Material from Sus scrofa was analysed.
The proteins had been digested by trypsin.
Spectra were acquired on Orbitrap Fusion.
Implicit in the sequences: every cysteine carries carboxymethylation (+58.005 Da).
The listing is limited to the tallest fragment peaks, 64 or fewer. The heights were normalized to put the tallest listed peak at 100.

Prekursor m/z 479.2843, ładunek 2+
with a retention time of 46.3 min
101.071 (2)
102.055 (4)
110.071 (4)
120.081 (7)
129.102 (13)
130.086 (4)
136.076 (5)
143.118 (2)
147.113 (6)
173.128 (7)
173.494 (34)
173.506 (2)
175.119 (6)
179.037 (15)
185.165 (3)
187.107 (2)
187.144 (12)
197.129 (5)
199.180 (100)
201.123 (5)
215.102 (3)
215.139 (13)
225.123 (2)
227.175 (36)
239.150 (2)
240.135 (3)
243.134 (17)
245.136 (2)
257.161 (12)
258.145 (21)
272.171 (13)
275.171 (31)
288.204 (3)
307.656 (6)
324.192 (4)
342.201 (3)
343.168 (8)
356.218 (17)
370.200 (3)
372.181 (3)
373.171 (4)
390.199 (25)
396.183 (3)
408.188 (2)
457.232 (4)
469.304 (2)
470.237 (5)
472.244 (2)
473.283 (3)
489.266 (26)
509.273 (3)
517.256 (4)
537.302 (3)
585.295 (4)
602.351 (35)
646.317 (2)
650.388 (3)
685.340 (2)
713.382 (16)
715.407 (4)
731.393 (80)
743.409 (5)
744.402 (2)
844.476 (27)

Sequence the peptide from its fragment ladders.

The precursor at m/z 479.2843 with charge 2+ has a neutral mass of 956.554 Da.

y fragments, read from the C-terminus, starting with one water and one proton (19.018):
y1 147.113: +128.095 = K
y2 275.171: +128.058 = Q
y3 390.199: +115.028 = D
y4 489.266: +99.067 = V
y5 602.351: +113.085 = L/I
y6 731.393: +129.042 = E
y7 844.476: +113.083 = L/I
Between the last y ion and the whole peptide (MH+): 113.09 = L/I

b ions, from the N-terminus, starting at a proton (1.007):
b2 227.175: +226.168 = tentatively L/I + L/I
b3 356.218: +129.043 = E
b4 469.304: +113.086 = L/I

It matches ILEIVDQK, which is 956.554 Da by calculation. The steps do not tell L from I, so the letters chosen there are not shown by the ladders.

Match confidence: confident
Peak labels: 147.113 is y1; 275.171 is y2; 390.199 is y3; 489.266 is y4; 245.136 is y4^2+; 602.351 is y5; 731.393 is y6; 844.476 is y7; 227.175 is b2; 356.218 is b3; 469.304 is b4; 129.102 is y1-18; 130.086 is y1-17; 257.161 is y2-18; 258.145 is y2-17; 373.171 is y3-17; 472.244 is y4-17; 713.382 is y6-18; 199.180 is a2; 187.107 is internal VD-28; 215.102 is internal VD; 215.139 is internal LE-28; 225.123 is internal LE-18; 243.134 is internal LE; 324.192 is internal EIV-18; 342.201 is internal EIV; 457.232 is internal EIVD; 101.071 is imm Q; 102.055 is imm E